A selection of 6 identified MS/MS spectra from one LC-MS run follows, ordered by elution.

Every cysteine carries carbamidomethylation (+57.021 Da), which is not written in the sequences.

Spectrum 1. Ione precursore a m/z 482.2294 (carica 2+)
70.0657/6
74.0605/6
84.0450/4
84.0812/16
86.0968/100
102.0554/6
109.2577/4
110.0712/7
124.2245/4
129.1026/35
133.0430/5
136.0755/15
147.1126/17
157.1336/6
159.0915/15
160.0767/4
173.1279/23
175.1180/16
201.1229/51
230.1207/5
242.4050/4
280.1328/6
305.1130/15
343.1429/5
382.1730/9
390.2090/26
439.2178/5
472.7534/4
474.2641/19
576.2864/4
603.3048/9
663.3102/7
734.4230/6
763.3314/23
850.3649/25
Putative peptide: ISCEAVER [90%]
Precursor neutral mass: 962.444 Da | Order not shown by the fragments: A5-E7
Assignments:
| m/z | ion |
|---|---|
| 175.1180 | y1 |
| 474.2641 | y4 |
| 603.3048 | y5 |
| 763.3314 | y6 |
| 382.1730 | y6++ |
| 850.3649 | y7 |
| 201.1229 | b2 |
| 343.1429 | b3-H2O |
| 173.1279 | a2 |
| 84.0450 | immonium E-H2O |
| 86.0968 | immonium L/I |
| 102.0554 | immonium E |
| 133.0430 | immonium C(cam) |

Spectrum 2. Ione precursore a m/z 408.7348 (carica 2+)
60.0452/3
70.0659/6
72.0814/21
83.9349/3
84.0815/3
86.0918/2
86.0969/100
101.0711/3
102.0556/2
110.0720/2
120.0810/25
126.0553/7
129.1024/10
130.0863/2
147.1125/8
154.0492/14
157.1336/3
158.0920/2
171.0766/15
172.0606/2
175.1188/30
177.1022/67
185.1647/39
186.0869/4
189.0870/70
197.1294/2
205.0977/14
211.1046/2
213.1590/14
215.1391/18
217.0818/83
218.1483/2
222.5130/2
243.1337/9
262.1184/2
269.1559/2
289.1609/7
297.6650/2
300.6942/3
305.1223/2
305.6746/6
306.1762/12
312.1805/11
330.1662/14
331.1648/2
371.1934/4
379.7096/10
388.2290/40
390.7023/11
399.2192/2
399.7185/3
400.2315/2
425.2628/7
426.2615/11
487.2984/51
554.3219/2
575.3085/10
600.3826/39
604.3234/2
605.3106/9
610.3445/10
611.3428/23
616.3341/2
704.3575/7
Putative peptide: SEIVVNR [90%]
Precursor neutral mass: 815.455 Da | Order not shown by the fragments: S1-E2
Assignments:
| m/z | ion |
|---|---|
| 175.1188 | y1 |
| 289.1609 | y2 |
| 388.2290 | y3 |
| 487.2984 | y4 |
| 600.3826 | y5 |
| 300.6942 | y5++ |
| 217.0818 | b2 |
| 330.1662 | b3 |
| 158.0920 | y1-NH3 |
| 60.0452 | a1 |
| 189.0870 | a2 |
| 185.1647 | internal-IV-CO |
| 213.1590 | internal-IV |
| 215.1391 | internal-EI-CO |
| 243.1337 | internal-EI |
| 72.0814 | immonium V |
| 86.0969 | immonium L/I |
| 102.0556 | immonium E |

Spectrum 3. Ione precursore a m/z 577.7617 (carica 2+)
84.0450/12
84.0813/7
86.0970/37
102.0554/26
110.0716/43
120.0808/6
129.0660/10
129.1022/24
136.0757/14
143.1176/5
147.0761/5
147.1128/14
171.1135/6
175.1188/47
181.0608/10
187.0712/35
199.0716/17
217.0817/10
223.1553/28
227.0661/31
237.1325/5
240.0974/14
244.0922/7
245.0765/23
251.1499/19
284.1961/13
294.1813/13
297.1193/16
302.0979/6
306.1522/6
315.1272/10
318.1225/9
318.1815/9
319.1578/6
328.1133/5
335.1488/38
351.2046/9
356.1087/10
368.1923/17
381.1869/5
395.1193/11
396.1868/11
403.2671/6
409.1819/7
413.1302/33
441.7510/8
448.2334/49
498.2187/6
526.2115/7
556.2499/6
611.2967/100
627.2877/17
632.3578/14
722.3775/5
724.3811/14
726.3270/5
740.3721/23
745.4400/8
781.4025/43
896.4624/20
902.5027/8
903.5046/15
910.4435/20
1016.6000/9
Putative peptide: EDEGLYICR [99%]
Precursor neutral mass: 1153.509 Da | Order not shown by the fragments: E1-D2
Assignments:
| m/z | ion |
|---|---|
| 175.1188 | y1 |
| 335.1488 | y2 |
| 448.2334 | y3 |
| 611.2967 | y4 |
| 306.1522 | y4++ |
| 724.3811 | y5 |
| 781.4025 | y6 |
| 910.4435 | y7 |
| 245.0765 | b2 |
| 318.1225 | y2-NH3 |
| 227.0661 | b2-H2O |
| 356.1087 | b3-H2O |
| 413.1302 | b4-H2O |
| 526.2115 | b5-H2O |
| 102.0554 | a1 |
| 217.0817 | a2 |
| 143.1176 | internal-GL-CO |
| 171.1135 | internal-GL |
| 187.0712 | internal-EG |
| 302.0979 | internal-DEG |
| 84.0450 | immonium E-H2O |
| 86.0970 | immonium L/I |
| 136.0757 | immonium Y |

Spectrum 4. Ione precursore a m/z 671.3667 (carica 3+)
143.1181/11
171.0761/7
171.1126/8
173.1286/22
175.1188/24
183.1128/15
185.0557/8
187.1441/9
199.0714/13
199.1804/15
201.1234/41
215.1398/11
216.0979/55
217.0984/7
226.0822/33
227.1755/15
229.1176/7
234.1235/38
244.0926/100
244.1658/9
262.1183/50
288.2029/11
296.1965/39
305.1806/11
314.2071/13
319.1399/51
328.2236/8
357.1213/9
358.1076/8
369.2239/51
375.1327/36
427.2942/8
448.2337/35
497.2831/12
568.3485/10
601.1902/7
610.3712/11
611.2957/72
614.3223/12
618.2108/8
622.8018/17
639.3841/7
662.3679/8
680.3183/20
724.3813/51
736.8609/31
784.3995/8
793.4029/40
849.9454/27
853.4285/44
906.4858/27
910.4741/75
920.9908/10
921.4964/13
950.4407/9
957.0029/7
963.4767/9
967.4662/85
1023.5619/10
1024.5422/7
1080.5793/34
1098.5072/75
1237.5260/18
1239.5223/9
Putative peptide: VTLLLLDGSHSYVATHTGK [99%]
Precursor neutral mass: 2011.078 Da | Order not shown by the fragments: G8-H10, S11-V13, A14-H16, T17-K19
Assignments:
| m/z | ion |
|---|---|
| 305.1806 | y3 |
| 614.3223 | y6 |
| 963.4767 | y9 |
| 622.8018 | y12++ |
| 680.3183 | y13++ |
| 736.8609 | y14++ |
| 793.4029 | y15++ |
| 849.9454 | y16++ |
| 906.4858 | y17++ |
| 957.0029 | y18++ |
| 201.1234 | b2 |
| 314.2071 | b3 |
| 427.2942 | b4 |
| 784.3995 | y15-H2O++ |
| 183.1128 | b2-H2O |
| 296.1965 | b3-H2O |
| 173.1286 | a2 |
| 328.2236 | internal-TLL |
Probably mixed in: NEMNELYCLR (2+), giving y1 175.1188, b2 244.0926, y2 288.2029, b3 375.1327, y3 448.2337, y4 611.2957, y5 724.3813, y6 853.4285, y7 967.4662, y8 1098.5072

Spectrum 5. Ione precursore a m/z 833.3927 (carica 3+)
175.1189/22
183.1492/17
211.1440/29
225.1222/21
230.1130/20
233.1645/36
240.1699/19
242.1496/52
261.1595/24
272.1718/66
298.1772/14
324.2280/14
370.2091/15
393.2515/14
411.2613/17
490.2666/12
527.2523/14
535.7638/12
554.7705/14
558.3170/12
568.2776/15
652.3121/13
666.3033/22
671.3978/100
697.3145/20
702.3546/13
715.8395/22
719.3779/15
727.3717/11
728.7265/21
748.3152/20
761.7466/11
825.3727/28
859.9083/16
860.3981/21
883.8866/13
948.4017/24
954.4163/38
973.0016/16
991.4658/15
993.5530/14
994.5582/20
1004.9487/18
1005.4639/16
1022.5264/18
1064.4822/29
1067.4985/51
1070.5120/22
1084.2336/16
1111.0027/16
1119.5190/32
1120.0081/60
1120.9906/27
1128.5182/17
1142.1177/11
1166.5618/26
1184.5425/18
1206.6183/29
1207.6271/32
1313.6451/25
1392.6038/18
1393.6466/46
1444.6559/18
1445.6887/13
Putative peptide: FITQIESSTVEESEAVHFECR [90%]
Precursor neutral mass: 2497.156 Da | Order not shown by the fragments: F1-I2, T3-Q4, S7-V16, H17-C20
Assignments:
| m/z | ion |
|---|---|
| 175.1189 | y1 |
| 748.3152 | y5 |
| 883.8866 | y15++ |
| 948.4017 | y16++ |
| 1004.9487 | y17++ |
| 261.1595 | b2 |
| 490.2666 | b4 |
| 233.1645 | a2 |

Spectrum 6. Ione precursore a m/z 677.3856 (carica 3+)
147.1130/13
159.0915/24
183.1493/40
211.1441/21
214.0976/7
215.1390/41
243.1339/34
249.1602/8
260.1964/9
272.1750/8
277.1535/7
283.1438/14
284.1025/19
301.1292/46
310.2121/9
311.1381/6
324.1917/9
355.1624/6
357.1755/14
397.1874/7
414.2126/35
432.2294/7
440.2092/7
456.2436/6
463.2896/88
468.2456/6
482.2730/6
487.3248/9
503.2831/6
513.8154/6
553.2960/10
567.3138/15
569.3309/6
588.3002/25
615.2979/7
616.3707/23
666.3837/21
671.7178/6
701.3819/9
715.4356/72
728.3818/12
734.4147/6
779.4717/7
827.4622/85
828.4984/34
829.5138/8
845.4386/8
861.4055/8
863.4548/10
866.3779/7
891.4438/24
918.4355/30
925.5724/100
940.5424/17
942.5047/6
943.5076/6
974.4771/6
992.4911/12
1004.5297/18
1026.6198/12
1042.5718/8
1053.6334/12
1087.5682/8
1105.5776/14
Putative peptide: LEEDKLYLTPIVEQVIK [99%]
Precursor neutral mass: 2029.135 Da | Order not shown by the fragments: L1-E2, E3-K5, P10-I11, Q14-V15
Assignments:
| m/z | ion |
|---|---|
| 147.1130 | y1 |
| 260.1964 | y2 |
| 487.3248 | y4 |
| 616.3707 | y5 |
| 715.4356 | y6 |
| 925.5724 | y8 |
| 463.2896 | y8++ |
| 1026.6198 | y9 |
| 513.8154 | y9++ |
| 243.1339 | b2 |
| 615.2979 | b5 |
| 728.3818 | b6 |
| 891.4438 | b7 |
| 1004.5297 | b8 |
| 1105.5776 | b9 |
| 553.2960 | b9++ |
| 1087.5682 | b9-H2O |
| 215.1390 | a2 |
| 863.4548 | a7 |
| 183.1493 | internal-PI-CO |
| 211.1441 | internal-PI |
| 249.1602 | internal-LY-CO |
| 277.1535 | internal-LY |
| 310.2121 | internal-PIV |
| 357.1755 | internal-VEQ |
| 456.2436 | internal-VEQV |
| 567.3138 | internal-PIVEQ |
| 666.3837 | internal-PIVEQV |

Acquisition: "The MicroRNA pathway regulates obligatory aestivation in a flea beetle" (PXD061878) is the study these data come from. The sample derives from Psylliodes chrysocephalus. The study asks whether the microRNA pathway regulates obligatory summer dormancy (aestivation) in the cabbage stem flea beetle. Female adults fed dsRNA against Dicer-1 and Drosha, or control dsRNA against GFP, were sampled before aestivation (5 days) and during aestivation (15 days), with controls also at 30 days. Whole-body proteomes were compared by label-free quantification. Sample conditions: material: whole body, adult females (pool of 4). Proteolytic enzyme: trypsin. Tandem mass spectra were obtained on Q Exactive by means of HCD fragmentation.